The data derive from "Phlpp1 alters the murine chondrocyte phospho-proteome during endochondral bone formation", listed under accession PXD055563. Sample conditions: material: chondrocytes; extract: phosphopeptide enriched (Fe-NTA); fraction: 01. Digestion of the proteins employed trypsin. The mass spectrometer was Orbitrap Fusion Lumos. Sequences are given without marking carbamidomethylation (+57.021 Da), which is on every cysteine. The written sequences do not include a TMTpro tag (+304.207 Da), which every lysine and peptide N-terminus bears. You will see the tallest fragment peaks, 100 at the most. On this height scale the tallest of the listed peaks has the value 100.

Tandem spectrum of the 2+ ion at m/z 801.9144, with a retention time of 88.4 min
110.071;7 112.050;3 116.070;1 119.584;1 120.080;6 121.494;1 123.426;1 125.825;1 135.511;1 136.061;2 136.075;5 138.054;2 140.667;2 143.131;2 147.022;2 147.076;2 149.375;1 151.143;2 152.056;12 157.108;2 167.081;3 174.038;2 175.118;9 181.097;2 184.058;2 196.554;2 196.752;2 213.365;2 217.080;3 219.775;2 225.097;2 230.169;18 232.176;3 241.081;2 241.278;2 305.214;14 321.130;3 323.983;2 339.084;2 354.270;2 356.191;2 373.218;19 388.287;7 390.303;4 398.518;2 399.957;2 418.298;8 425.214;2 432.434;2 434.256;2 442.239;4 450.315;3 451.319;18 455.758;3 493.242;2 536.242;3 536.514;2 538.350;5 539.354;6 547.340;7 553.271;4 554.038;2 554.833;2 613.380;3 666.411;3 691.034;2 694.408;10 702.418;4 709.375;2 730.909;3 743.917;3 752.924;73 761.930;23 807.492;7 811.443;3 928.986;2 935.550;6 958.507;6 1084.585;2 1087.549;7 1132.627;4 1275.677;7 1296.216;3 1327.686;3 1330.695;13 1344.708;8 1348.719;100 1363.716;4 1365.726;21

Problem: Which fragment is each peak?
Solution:
- 175.12: y1 +R
- 373.22: y3 +PT
- 418.30: b1 +L
- 547.34: b2 +E
- 694.41: b3 +F
- 807.49: b4 +I
- 935.55: b5 +Q
- 157.11: y1-H2O
- 356.19: y3-NH3
- 442.24: y4-H3PO4
- 811.44: y7-H3PO4
- 958.51: y8-H3PO4
- 1087.55: y9-H3PO4
- 1132.63: b7-H3PO4
- 390.30: a1
- 666.41: a3
- 752.92: prec-H3PO4++
- 120.08: immonium F
- 305.21: whole tag

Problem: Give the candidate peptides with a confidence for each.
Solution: LEFIQQS[+79.9663]PTR, confident